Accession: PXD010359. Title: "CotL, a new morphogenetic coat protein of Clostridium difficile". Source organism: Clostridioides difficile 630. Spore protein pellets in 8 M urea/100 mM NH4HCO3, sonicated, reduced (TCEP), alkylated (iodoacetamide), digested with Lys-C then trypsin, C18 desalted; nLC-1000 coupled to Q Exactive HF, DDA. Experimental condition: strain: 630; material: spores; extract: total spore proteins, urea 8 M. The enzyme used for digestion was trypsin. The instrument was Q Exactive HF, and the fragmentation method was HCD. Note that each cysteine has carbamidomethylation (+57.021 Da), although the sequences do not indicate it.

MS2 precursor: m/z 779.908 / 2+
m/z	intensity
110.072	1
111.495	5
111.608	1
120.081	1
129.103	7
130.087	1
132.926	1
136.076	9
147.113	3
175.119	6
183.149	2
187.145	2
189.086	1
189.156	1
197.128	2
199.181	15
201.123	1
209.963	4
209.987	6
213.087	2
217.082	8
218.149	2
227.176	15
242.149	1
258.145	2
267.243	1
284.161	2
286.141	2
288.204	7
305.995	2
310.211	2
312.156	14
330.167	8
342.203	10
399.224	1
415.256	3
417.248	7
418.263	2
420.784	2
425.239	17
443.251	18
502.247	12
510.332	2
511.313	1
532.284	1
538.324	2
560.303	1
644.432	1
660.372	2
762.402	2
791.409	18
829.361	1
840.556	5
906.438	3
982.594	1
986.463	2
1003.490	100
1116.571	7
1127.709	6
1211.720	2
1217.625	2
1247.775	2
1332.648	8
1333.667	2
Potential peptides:
1) LLDTIPDMKDELR (very high)
Mods: none | Chemical formula: C67H115N17O23S | Theoretical neutral mass: 1557.8072 Da | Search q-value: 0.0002 | From protein: Methyltransferase, type 11 family (CD630_18920, Q187K3) | Taxon: Clostridioides difficile | Measured neutral mass: 1557.801 Da | Residues whose order the peaks leave open: K9-D10
Matched peaks: y1 = 175.119, y2 = 288.204, y3 = 417.248, y5 = 660.372, y6 = 791.409, y7 = 906.438, y8 = 1003.490, y8^2 = 502.247, y9 = 1116.571, y10 = 1217.625, y11 = 1332.648, b2 = 227.176, b3 = 342.203, b4 = 443.251, y8-17 = 986.463, b4-18 = 425.239, b5-18 = 538.324, a2 = 199.181, a4 = 415.256, internal DT-28 = 189.086, internal PD = 213.087, internal DT = 217.082, internal LDT-18 = 312.156, internal LDT = 330.167